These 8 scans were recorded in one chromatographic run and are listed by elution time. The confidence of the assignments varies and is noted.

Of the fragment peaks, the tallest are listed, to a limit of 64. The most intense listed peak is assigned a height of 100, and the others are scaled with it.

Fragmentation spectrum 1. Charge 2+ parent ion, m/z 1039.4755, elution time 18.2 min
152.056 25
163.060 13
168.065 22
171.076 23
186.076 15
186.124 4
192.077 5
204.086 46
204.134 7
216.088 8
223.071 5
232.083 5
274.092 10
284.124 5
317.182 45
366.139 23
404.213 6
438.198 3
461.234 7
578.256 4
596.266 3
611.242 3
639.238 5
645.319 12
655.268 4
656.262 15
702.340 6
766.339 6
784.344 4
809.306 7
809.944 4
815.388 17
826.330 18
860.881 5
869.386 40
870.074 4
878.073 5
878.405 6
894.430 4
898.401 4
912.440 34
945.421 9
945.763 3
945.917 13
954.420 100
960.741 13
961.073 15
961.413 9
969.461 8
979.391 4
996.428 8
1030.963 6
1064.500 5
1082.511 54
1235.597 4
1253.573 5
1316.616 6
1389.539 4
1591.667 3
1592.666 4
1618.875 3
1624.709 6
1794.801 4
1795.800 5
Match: none found

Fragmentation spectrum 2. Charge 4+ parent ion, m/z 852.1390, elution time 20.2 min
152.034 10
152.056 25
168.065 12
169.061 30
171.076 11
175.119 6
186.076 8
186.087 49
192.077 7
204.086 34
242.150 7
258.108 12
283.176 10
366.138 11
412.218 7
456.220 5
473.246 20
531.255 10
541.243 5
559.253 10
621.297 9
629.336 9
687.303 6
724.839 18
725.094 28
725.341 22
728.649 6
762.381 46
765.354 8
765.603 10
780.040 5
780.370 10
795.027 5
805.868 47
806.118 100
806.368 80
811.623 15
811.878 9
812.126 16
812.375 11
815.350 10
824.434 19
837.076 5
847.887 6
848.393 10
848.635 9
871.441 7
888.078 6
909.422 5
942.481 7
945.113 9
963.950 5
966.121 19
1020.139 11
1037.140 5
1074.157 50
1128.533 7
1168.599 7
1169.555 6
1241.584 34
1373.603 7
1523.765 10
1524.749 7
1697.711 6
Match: no confident match

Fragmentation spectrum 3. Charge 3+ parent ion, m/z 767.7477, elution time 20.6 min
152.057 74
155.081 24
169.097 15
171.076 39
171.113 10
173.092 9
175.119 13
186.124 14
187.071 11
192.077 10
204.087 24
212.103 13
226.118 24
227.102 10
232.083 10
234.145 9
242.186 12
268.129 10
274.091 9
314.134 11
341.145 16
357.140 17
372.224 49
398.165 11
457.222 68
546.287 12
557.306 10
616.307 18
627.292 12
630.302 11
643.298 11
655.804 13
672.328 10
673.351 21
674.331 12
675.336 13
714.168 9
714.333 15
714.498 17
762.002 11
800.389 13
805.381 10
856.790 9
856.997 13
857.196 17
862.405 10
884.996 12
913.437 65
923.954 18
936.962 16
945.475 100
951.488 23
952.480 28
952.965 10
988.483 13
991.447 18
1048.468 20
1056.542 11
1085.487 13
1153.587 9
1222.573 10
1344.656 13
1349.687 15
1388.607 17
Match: LGIKPESVQPHRPTTNPNTSK (fairly high)
Modified residues: none
Monoisotopic mass: 2300.2237 Da
Mass error: -1.1 ppm
Intensity explained: 16%
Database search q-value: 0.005
Annotated peaks:
234.145: y2
546.287: y5
1349.687: y12
945.475: y17 2+
673.351: y18 3+
171.113: b2
643.298: y6-NH3
936.962: y17-NH3 2+

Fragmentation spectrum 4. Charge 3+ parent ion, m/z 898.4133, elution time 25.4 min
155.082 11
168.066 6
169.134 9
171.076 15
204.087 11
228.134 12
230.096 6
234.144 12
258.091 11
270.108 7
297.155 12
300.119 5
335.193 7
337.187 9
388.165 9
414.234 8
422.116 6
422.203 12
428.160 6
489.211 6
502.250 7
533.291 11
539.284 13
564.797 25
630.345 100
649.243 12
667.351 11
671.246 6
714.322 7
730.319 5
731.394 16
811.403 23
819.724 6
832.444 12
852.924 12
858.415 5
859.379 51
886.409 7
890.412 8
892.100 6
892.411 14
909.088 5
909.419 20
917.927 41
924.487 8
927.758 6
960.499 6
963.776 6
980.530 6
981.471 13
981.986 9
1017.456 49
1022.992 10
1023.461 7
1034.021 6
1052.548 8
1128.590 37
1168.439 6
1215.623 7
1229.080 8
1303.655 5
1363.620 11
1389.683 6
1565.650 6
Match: VQC(+57.02)C(+57.02)TPLPC(+57.02)STSSSPAQTTPPTTSK (high)
Modified residues: carbamidomethylation on C3, carbamidomethylation on C4 and carbamidomethylation on C9
Monoisotopic mass: 2692.2143 Da
Mass error: +1.4 ppm
Intensity explained: 54%
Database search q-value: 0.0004
Annotated peaks:
234.144: y2
335.193: y3
533.291: y5
630.345: y6
731.394: y7
832.444: y8
960.499: y9
1128.590: y11
564.797: y11 2+
1215.623: y12
1389.683: y14
917.927: y18 2+
1022.992: y20 2+
228.134: b2
388.165: b3
649.243: b5
859.379: b7
1565.650: b14
909.419: y18-NH3 2+
892.411: prec-H2O 3+
230.096: int PC(+57.02)-CO
258.091: int PC(+57.02)
297.155: int PAQ
422.116: int C(+57.02)C(+57.02)T

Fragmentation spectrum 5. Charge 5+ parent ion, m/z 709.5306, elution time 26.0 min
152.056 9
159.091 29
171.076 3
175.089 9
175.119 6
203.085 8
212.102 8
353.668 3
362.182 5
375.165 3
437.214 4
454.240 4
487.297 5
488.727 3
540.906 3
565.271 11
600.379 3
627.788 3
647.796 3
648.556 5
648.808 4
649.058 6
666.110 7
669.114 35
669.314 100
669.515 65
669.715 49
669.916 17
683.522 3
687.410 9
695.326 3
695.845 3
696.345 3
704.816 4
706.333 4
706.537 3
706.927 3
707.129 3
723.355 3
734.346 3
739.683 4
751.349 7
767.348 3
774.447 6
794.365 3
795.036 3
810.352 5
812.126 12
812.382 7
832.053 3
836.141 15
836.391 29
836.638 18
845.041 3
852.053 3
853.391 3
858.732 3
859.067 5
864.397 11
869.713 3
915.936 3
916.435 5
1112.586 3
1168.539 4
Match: MAPPQNQWPNYEEKPHMHTDSNHSSIAIQR (fairly high)
Modified residues: none
Monoisotopic mass: 3542.6208 Da
Mass error: -1.2 ppm
Intensity explained: 58%
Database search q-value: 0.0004
Annotated peaks:
175.119: y1
487.297: y4
600.379: y5
687.410: y6
774.447: y7
1112.586: y10
915.936: y16 2+
739.683: y19 3+
832.053: y21 3+
864.397: y22 3+
669.114: y28 5+
203.085: b2
767.348: b7
175.089: a2
159.091: immonium W
669.314: y28 5+ isotope
669.515: y28 5+ 2nd isotope
669.715: y28 5+ 3rd isotope
916.435: y16 2+ isotope

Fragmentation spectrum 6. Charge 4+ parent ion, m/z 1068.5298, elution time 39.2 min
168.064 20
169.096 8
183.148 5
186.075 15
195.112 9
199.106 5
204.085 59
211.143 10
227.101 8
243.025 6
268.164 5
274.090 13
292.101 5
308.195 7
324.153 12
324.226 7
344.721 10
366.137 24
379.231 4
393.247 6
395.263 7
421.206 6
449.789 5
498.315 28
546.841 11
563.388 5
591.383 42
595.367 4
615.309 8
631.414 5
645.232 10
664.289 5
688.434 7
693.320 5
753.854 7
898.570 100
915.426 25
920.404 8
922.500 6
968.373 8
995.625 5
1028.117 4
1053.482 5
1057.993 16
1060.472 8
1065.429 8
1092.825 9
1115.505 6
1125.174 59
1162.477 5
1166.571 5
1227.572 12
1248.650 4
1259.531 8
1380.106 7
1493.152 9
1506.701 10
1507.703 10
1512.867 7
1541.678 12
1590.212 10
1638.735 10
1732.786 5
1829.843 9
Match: APVPLLPPLPPPPPEPESSEDPTSPPEPQDLSSSVC(+57.02)KEEK (fairly high); alternatively PAVPLLPPLPPPPPEPESSEDPTSPPEPQDLSSSVC(+57.02)KEEK (very low)
Modified residues: carbamidomethylation on C36
Monoisotopic mass: 4270.0879 Da
Mass error: +0.5 ppm
Intensity explained: 67%
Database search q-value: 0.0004
Annotated peaks, taking the likeliest candidate:
693.320: y5
1053.482: y9
1166.571: y10
1506.701: y13
753.854: y13 2+
1732.786: y15
1829.843: y16
915.426: y16 2+
1057.993: y19 2+
1115.505: y20 2+
1380.106: y25 2+
920.404: y25 3+
1493.152: y27 2+
1541.678: y28 2+
1028.117: y28 3+
1590.212: y29 2+
1060.472: y29 3+
1638.735: y30 2+
1092.825: y30 3+
1125.174: y31 3+
1227.572: y34 3+
169.096: b2
268.164: b3
591.383: b6
688.434: b7
898.570: b9
995.625: b10
1512.867: b15
563.388: a6
183.148: int PL-CO
195.112: int PP
199.106: int PT
211.143: int PL
227.101: int PE
308.195: int LPP
324.153: int PPE
324.226: int PLL
421.206: int PPPE
615.309: int PPPPPE
631.414: int PLLPPL
645.232: int PESSED
664.289: int PPEPQD
1507.703: y13 isotope

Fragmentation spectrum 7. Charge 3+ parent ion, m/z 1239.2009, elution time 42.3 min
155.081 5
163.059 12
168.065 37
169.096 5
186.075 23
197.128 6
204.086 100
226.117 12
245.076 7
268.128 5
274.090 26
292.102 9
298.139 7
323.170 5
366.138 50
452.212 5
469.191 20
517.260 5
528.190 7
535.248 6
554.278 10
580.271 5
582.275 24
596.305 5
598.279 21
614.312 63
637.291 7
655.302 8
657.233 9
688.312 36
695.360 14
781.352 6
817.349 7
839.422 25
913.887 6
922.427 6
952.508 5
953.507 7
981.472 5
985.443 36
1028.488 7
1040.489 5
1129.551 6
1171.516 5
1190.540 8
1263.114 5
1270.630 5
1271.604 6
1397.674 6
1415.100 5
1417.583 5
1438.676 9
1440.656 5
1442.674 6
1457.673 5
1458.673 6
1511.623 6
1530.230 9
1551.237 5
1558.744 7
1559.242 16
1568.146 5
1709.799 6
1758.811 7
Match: (-17.03)-QLEDILSTYC(+57.02)VDNNQGGPGEDGAQGEPAEPEDAEK (low)
Annotated peaks:
688.312: y6
817.349: y7
985.443: y9
1171.516: y11
469.191: b4
582.275: b5
695.360: b6
1028.488: b9-H2O
197.128: a2
554.278: a5

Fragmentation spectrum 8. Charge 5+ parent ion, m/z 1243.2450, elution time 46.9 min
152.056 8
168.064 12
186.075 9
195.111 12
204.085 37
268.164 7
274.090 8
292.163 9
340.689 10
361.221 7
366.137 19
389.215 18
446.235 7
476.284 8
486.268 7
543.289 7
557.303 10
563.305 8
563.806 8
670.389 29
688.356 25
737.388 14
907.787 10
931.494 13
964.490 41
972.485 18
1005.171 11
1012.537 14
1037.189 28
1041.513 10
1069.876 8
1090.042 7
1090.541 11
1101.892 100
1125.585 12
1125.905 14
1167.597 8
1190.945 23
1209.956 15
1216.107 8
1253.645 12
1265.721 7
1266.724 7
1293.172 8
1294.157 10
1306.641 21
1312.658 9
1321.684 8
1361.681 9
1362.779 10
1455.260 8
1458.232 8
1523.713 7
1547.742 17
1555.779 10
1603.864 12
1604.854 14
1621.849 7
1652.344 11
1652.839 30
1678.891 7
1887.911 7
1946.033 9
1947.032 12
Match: no confident match

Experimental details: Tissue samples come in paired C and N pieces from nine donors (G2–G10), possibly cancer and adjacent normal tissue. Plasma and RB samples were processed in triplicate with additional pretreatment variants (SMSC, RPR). The peptides result from digestion with trypsin. Fragmented by HCD.